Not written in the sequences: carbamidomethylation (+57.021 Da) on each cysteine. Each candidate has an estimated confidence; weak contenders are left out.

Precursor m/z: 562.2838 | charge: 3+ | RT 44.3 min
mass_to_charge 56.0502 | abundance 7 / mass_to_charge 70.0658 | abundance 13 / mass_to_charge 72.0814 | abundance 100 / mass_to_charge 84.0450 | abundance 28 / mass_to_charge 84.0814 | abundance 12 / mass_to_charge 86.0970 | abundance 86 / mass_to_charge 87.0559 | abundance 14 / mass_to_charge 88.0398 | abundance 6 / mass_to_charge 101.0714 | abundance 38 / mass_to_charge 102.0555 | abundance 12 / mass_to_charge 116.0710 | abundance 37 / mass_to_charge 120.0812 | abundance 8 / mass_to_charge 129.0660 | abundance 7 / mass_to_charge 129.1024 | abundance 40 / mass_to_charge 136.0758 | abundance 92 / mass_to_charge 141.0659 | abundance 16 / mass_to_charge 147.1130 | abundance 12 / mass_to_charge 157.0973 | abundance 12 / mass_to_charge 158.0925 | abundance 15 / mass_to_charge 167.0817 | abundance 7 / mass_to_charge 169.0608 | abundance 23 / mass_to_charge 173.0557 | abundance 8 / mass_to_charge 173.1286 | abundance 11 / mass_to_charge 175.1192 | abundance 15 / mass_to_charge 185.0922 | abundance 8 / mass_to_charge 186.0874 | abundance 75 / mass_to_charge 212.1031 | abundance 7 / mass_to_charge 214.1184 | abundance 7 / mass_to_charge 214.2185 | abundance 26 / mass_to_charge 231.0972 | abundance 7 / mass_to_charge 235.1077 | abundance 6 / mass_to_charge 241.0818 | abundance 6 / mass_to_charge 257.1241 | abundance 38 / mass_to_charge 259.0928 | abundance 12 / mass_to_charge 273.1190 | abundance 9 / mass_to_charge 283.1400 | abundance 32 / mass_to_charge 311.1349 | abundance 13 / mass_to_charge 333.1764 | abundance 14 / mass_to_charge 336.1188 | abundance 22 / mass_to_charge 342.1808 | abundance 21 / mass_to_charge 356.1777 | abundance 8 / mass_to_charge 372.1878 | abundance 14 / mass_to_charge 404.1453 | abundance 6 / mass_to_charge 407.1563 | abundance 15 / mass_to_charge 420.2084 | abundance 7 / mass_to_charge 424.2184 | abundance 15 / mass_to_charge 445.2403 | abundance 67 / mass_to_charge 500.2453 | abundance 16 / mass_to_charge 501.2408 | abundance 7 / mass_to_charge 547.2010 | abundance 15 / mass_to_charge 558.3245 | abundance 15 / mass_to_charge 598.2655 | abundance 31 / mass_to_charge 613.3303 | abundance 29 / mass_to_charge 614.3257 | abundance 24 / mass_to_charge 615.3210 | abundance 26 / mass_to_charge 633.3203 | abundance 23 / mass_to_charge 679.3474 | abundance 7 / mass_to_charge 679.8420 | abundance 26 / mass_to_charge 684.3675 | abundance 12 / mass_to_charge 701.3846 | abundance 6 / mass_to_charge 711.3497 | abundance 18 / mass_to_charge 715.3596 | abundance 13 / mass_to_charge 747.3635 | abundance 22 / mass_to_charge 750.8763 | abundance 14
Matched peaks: V immonium = 72.0814; E-H2O immonium = 84.0450; K-NH3 immonium = 84.0814; L/I immonium = 86.0970; N immonium = 87.0559; D immonium = 88.0398; Q immonium = 101.0714; E immonium = 102.0555; y1-H2O = 129.1024; y1 = 147.1130; y3 = 333.1764; b6^2 = 356.1777; b7^2 = 420.2084; b5 = 598.2655; y7 = 633.3203; b6 = 711.3497; y8 = 747.3635
Best candidate: AHLM[+15.9949]EIQVNGGSVADK
Probability correct: 0.90
Molecular formula: C70H117N21O25S | Intensity explained: 35% | Backbone bonds with an ion: 7 of 15 | Measured neutral mass: 1683.830 Da | Order not fixed by the main ion series: A1-E5, G10-V13, A14-D15

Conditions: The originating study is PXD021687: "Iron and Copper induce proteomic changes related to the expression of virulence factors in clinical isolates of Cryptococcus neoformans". The sample material stems from Cryptococcus neoformans VNI. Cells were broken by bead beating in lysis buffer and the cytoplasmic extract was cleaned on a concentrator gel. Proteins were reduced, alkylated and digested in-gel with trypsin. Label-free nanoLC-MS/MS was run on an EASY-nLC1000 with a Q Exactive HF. Sample conditions: strain: clinical isolate 2807 (VNI); material: cytoplasmic protein extract of yeast cells; medium: minimal medium. Protease for the digest: trypsin. Instrument: Q Exactive HF.